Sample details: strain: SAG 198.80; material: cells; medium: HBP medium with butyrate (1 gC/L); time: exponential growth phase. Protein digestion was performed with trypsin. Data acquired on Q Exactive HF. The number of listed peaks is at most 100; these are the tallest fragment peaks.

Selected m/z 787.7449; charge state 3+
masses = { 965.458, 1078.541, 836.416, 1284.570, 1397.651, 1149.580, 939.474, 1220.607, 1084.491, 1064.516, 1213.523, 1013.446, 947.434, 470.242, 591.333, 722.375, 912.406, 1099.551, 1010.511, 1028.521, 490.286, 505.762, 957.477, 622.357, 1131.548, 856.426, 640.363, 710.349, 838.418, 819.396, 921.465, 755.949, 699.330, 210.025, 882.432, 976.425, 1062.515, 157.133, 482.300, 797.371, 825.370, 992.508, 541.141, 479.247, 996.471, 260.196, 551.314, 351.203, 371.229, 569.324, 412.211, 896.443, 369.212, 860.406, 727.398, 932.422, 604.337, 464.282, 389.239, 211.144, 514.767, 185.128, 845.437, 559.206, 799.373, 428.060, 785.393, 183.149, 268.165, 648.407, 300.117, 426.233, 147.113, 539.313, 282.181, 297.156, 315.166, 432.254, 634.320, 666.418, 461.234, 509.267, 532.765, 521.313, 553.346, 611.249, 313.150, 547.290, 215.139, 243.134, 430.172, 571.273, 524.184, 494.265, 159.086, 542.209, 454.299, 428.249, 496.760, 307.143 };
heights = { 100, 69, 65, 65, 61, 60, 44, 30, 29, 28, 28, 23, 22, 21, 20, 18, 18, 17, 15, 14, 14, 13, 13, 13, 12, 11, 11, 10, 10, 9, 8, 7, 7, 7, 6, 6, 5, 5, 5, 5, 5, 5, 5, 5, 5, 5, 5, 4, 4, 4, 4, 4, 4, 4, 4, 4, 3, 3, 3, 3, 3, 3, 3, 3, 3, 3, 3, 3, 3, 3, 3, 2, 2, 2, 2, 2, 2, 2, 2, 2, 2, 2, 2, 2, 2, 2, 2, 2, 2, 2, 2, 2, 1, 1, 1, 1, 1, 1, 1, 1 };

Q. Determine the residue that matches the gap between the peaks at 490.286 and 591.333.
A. The separation is 101.047, consistent with threonine (T) at residue mass 101.048.

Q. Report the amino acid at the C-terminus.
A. Lysine [K].

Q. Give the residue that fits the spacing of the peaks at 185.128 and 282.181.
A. Taking the difference yields 97.053, in agreement with proline (P), residue mass 97.053.

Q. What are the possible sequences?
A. ALPLGTLSASETAALENMTTELK
Conf.: 0.99

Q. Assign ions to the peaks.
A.
mz,ion
147.113,y1
157.133,a2
183.149,int(LP-28)
185.128,b2
211.144,int(LP)
215.139,int(TL)
243.134,int(LE)
260.196,y2
268.165,int(PLG)
282.181,b3
369.212,int(PLGT)
371.229,y3-18
389.239,y3
482.300,int(PLGTL)
490.286,y4
569.324,int(PLGTLS)
591.333,y5
648.407,b7-18
666.418,b7
722.375,y6
819.396,y7-17
836.416,y7
896.443,y17-17^2+
965.458,y8
1078.541,y9
1149.580,y10
1220.607,y11

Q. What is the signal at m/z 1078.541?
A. For m/z 1078.541, the assignment is y9: the last 9 residues (LENMTTELK), charge 1+.